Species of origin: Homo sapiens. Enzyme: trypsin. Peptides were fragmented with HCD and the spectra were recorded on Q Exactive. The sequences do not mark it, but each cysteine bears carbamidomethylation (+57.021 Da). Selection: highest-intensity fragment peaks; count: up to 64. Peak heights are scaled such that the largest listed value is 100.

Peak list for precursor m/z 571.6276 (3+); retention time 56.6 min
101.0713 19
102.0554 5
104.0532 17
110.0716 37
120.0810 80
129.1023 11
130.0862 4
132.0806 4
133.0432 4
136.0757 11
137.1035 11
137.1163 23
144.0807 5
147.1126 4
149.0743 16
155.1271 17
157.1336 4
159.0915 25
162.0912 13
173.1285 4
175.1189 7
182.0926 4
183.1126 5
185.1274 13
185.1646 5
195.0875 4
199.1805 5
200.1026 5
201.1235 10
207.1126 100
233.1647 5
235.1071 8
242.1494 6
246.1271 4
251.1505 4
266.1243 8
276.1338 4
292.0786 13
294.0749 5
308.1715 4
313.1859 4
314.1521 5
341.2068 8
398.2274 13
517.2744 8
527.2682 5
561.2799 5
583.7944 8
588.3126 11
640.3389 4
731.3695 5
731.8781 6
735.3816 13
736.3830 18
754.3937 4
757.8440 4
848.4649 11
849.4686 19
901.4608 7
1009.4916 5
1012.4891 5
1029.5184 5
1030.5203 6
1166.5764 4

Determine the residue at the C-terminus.
Lysine, K.

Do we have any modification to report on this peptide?
Yes. The peptide carries the following: a heavy SILAC label on K14.

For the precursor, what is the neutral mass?
Taking the proton mass 1.00728 off the m/z and then multiplying by 3 gives 1711.861 Da.

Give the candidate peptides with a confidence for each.
SFQAIHQFNLEGWK[Label:13C(6)15N(2)] - firm

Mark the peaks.
Q immonium = 101.0713, E immonium = 102.0554, H immonium = 110.0716, F immonium = 120.0810, y1-18 = 137.1163, y1 = 155.1271, AI-28 internal = 157.1336, W immonium = 159.0915, AI internal = 185.1274, QA internal = 200.1026, a2 = 207.1126, b2 = 235.1071, IH internal = 251.1505, HQ internal = 266.1243, FQ internal = 276.1338, QAI internal = 313.1859, y2 = 341.2068, y3 = 398.2274, y4 = 527.2682, y9^2+ = 583.7944, y10^2+ = 640.3389, y12-17^2+ = 731.3695, y6-18 = 736.3830, y6 = 754.3937, y7 = 901.4608, y8-17 = 1012.4891, y8 = 1029.5184, y8 isotope = 1030.5203, y9 = 1166.5764

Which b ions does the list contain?
b2.